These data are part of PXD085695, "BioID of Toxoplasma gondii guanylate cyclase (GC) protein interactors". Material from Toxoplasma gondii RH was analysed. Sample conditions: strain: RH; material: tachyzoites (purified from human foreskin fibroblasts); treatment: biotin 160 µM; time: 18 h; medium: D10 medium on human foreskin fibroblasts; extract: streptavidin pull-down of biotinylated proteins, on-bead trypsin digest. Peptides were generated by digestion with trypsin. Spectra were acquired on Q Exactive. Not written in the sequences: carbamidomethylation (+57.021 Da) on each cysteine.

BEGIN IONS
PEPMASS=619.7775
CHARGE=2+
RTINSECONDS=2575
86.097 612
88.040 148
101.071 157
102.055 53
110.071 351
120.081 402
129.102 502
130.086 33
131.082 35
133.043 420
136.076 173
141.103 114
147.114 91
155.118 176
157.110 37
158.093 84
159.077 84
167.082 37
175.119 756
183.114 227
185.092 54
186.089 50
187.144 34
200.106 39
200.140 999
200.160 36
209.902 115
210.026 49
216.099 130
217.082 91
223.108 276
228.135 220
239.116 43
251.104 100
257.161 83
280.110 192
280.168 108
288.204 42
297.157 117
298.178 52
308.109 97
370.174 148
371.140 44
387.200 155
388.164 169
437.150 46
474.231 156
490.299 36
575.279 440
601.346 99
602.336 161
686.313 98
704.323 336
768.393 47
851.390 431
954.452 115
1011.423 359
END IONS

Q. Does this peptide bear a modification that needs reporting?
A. No, there is none to report.

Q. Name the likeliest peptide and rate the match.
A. {"NLCFETSPDR": "99%"}

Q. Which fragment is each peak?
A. 200.140 a2, 175.119 y1, 86.097 Imm-L/I, 575.279 y5, 851.390 y7, 133.043 Imm-C(cam), 120.081 Imm-F, 1011.423 y8, 704.323 y6, 228.135 b2, 280.110 int. CF-CO, 388.164 b3, 474.231 y4, 387.200 y3, 370.174 y3-NH3, 88.040 Imm-D, 686.313 y6-H2O, 308.109 int. CF, 158.093 y1-NH3, 185.092 int. SP, 102.055 Imm-E, 437.150 int. CFE, 371.140 b3-NH3, 167.082 int. SP-H2O, 157.110 y1-H2O

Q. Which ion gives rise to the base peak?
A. Ion a2 is the peak at m/z 200.140: the first 2 residues (NL), charge 1+, minus CO.

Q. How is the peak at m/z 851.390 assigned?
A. The m/z 851.390 peak is y7, meaning the last 7 residues (FETSPDR), charge 1+.

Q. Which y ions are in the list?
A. y1, y3, y4, y5, y6, y7 and y8.

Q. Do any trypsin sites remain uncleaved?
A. Missed cleavages: none.